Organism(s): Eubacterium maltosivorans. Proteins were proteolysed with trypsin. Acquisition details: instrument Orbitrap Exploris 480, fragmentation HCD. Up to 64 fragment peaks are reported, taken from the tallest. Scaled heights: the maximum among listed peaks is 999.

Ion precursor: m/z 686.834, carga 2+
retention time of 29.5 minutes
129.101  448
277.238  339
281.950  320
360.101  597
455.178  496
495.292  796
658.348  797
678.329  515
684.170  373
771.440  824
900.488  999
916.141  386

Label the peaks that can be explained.
495.292 [y4], 658.348 [y5], 771.440 [y6], 900.488 [y7], 360.101 [b3], 129.101 [y1-18], 455.178 [b4-18], 678.329 [prec-17^2]

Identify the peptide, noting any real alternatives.
EDDLELYGKYK [very strong]

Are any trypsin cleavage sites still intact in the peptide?
Yes; the enzyme missed 1, after K9.

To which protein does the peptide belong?
Formate--tetrahydrofolate ligase (fhs, A0A4P9C900), residues 29 to 39.

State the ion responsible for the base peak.
The peak at m/z 900.488 is the ion y7, which here means the last 7 residues (ELYGKYK), charge 1+.